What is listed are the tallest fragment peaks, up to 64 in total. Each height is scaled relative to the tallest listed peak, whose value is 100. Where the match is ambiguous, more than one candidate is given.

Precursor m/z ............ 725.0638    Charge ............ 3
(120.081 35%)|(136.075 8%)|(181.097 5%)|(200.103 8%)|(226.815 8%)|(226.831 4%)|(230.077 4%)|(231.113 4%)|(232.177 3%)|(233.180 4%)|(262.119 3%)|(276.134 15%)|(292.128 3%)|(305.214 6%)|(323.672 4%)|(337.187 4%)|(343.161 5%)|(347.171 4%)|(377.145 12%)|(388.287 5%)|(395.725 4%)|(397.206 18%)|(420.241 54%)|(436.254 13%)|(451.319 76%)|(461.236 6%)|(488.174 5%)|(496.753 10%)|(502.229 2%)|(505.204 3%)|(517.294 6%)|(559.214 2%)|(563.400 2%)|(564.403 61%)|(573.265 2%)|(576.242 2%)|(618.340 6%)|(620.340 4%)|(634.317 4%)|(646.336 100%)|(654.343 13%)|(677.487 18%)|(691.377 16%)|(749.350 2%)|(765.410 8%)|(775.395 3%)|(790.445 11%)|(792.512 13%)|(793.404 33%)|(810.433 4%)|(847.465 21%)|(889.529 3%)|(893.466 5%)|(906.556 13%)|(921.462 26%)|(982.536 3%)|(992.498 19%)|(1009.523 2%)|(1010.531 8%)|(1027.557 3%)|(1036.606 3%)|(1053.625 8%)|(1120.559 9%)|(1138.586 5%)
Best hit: (tmtpro)-DPEFQAQFNDLLK(tmtpro) (99%)
Modifications: a TMTpro tag on the N-terminus and a TMTpro tag on K13
Chemical formula: C87[13C]14H155N19[15N]4O29
Precursor mass error: -0.8 ppm
Share of listed intensity explained: 73%
Cleavages seen: 12 of 12
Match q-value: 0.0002
Neutral mass: 2172.170 Da
Stretches of unproven order: none
Fragment matches:
(120.081 35%) (immonium F)|(136.075 8%) (unassigned)|(181.097 5%) (unassigned)|(200.103 8%) (int QA)|(226.815 8%) (unassigned)|(226.831 4%) (unassigned)|(230.077 4%) (int ND)|(231.113 4%) (unassigned)|(232.177 3%) (unassigned)|(233.180 4%) (unassigned)|(262.119 3%) (int FN)|(276.134 15%) (int FQ)|(292.128 3%) (unassigned)|(305.214 6%) (cleaved tag)|(323.672 4%) (unassigned)|(337.187 4%) (unassigned)|(343.161 5%) (int NDL)|(347.171 4%) (int FQA)|(377.145 12%) (int FND)|(388.287 5%) (unassigned)|(395.725 4%) (unassigned)|(397.206 18%) (unassigned)|(420.241 54%) (b1)|(436.254 13%) (unassigned)|(451.319 76%) (y1)|(461.236 6%) (unassigned)|(488.174 5%) (unassigned)|(496.753 10%) (unassigned)|(502.229 2%) (int PEFQ)|(505.204 3%) (int QFND)|(517.294 6%) (b2)|(559.214 2%) (unassigned)|(563.400 2%) (unassigned)|(564.403 61%) (y2)|(573.265 2%) (int PEFQA)|(576.242 2%) (unassigned)|(618.340 6%) (a3)|(620.340 4%) (unassigned)|(634.317 4%) (unassigned)|(646.336 100%) (b3)|(654.343 13%) (unassigned)|(677.487 18%) (y3)|(691.377 16%) (unassigned)|(749.350 2%) (unassigned)|(765.410 8%) (a4)|(775.395 3%) (b4-H2O)|(790.445 11%) (unassigned)|(792.512 13%) (y4)|(793.404 33%) (b4)|(810.433 4%) (unassigned)|(847.465 21%) (unassigned)|(889.529 3%) (y5-NH3)|(893.466 5%) (a5)|(906.556 13%) (y5)|(921.462 26%) (b5)|(982.536 3%) (unassigned)|(992.498 19%) (b6)|(1009.523 2%) (unassigned)|(1010.531 8%) (unassigned)|(1027.557 3%) (unassigned)|(1036.606 3%) (y6-NH3)|(1053.625 8%) (y6)|(1120.559 9%) (b7)|(1138.586 5%) (unassigned)

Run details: Cleavage enzyme: trypsin. Acquired on Orbitrap Fusion Lumos.